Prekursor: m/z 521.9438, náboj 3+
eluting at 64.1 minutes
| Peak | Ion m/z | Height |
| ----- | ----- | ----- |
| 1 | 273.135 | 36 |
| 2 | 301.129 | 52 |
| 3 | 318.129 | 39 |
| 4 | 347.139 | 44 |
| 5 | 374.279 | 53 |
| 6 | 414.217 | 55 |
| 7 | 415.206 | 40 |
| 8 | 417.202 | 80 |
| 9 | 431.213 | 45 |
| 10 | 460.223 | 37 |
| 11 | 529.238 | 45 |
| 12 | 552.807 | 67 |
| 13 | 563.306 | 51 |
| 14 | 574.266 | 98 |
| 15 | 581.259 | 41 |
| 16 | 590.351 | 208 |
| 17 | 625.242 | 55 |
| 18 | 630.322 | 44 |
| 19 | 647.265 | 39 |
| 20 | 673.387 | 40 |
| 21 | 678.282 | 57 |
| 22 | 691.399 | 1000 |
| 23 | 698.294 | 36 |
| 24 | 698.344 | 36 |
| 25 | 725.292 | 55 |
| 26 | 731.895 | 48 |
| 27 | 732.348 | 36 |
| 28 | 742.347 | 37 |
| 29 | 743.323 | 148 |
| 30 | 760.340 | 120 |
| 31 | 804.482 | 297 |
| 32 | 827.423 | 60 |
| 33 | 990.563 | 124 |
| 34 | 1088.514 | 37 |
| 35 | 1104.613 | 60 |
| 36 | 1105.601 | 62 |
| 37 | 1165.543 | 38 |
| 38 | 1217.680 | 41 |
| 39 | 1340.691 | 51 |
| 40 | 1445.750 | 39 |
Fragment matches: y3 +VKK = 374.279, y5 +SE = 590.351, y6 +T = 691.399, y7 +I = 804.482, y8 +W = 990.563, y9 +N = 1104.613, y9++ = 552.807, y10 +I = 1217.680, y12++ +NM = 731.895, b3 +TNM = 347.139, b4 +I = 460.223, b5 +N = 574.266, b6 +W = 760.340, y6-H2O = 673.387, y12-NH3 = 1445.750, b6-NH3 = 743.323, a6 = 732.348, internal-NW-CO = 273.135, internal-NW = 301.129, internal-TSE = 318.129, internal-INW = 414.217, internal-TSEV = 417.202, internal-ITSE = 431.213
Candidates:
* TNMINWITSEVKK (99%)
Intensity explained: 78% | Bonds covered: 8 of 12 | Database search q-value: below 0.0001 | Observed mass: 1562.810 Da | Stretches of unproven order: N2-M3, S9-E10, V11-K13

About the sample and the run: Species: Adineta vaga. Sample conditions: material: whole animal soluble protein extract. Cleaved with trypsin. MS used: timsTOF Pro.